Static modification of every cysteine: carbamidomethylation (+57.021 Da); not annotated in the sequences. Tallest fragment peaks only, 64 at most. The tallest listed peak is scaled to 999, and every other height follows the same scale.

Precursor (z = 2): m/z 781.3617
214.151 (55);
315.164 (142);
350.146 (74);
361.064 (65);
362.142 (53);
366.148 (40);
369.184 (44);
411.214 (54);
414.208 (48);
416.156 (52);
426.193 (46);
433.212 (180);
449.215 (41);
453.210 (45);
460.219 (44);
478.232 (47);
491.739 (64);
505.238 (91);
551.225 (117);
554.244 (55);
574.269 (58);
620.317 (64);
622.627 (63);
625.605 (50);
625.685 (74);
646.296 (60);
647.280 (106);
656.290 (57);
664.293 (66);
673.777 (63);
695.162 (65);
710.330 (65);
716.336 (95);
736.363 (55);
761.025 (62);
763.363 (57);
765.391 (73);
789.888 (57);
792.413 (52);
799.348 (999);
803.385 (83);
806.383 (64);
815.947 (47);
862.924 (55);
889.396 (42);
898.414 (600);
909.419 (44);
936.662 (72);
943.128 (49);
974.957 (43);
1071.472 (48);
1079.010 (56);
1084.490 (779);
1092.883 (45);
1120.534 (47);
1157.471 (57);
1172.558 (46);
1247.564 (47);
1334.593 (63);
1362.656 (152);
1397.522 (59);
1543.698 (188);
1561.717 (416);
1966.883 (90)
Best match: LNSYWVGEDSTYK
Est. probability: 0.90
Explained intensity: 53%
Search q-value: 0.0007
Protein's organism: Mus musculus
Measured neutral mass: 1560.709 Da
Specificity: one end was not made by the enzyme
Fragment assignments: 799.35 = y7, 898.41 = y8, 1084.49 = y9, 1247.56 = y10, 1334.59 = y11, 315.16 = b3, 478.23 = b4, 763.36 = b6, 460.22 = b4-H2O, 646.30 = b5-H2O, 647.28 = b5-NH3, 803.39 = b7-NH3, 1561.72 = precursor, 449.22 = internal YWV, 551.23 = internal NSYW

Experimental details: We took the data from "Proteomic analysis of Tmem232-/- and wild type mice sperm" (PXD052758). Biological source: Mus musculus. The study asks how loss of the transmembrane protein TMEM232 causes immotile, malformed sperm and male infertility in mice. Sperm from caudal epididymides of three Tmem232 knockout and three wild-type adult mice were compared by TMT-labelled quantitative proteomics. The sample: material: sperm from caudal epididymis; time: 8 weeks old; multiplexed genotypes: Tmem232 knockout and wild type. Digestion enzyme: trypsin. Data were collected on timsTOF Pro. Fragments with a clear isotope pattern were recalculated as singly charged ions.